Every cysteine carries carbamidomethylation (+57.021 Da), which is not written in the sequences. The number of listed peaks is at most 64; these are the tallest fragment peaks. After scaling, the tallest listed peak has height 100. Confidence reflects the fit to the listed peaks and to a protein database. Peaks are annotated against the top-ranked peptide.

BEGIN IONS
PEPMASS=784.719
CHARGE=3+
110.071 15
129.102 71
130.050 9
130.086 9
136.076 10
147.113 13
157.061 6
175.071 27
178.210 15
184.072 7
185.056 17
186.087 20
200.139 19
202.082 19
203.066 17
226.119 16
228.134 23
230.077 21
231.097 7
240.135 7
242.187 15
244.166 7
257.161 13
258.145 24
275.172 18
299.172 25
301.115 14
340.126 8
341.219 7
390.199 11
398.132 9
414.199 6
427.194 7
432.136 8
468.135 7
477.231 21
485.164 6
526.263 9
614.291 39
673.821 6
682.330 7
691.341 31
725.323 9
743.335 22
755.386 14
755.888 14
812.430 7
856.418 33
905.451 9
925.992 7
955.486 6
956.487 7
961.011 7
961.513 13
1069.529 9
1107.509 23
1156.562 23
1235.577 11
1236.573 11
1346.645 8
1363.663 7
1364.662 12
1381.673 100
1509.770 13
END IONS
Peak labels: 147.113 -> y1 +K | 275.172 -> y2 +Q | 390.199 -> y3 +D | 477.231 -> y4 +S | 614.291 -> y5 +H | 743.335 -> y6 +E | 856.418 -> y7 +L | 955.486 -> y8 +V | 1069.529 -> y9 +N | 1156.562 -> y10 +S | 1381.673 -> y12 +PQ | 691.341 -> y12(2+) | 1509.770 -> y13 +K | 755.386 -> y13(2+) | 961.011 -> y17(2+) | 203.066 -> b2 +DS | 432.136 -> b4 +NN(deam) | 129.102 -> y1-18 | 130.086 -> y1-17 | 257.161 -> y2-18 | 258.145 -> y2-17 | 725.323 -> y6-18 | 1363.663 -> y12-18 | 682.330 -> y12-18(2+) | 185.056 -> b2-18 | 485.164 -> b5-18 | 175.071 -> a2 | 184.072 -> internal-SN-18 | 186.087 -> internal-AN | 200.139 -> internal-NI-28 | 202.082 -> internal-SN | 226.119 -> internal-PQ | 228.134 -> internal-NI | 230.077 -> internal-NN(deam) | 242.187 -> internal-LK | 299.172 -> internal-ANI | 301.115 -> internal-NN(deam)A | 340.126 -> internal-HSD | 341.219 -> internal-NIL | 414.199 -> internal-N(deam)ANI | 427.194 -> internal-PQSN | 526.263 -> internal-PQSNV | 110.071 -> immonium H | 755.888 -> y13(2+) iso1 | 956.487 -> y8 iso1 | 961.513 -> y17(2+) iso1
Putative IDs: {"DSNN(deam)ANILKPQSNVLEHSDQK": "uncertain, 55%", "DSN(deam)NANILKPQSNVLEHSDQK": "outside chance, 20%", "DSNNAN(deam)ILKPQSNVLEHSDQK": "outside chance, 20%"}
Neutral mass: 2351.135 Da

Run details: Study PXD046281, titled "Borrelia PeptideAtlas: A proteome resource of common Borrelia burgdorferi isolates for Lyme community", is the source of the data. Organism(s): Borreliella burgdorferi. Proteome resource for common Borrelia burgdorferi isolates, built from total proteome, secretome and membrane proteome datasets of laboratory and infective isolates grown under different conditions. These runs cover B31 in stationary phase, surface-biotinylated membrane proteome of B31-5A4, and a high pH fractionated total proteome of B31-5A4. Recorded for this sample: run type: fraction series; strain: B31-5A4; extract: total proteome, high pH reversed-phase fractionation; fraction: fraction 11.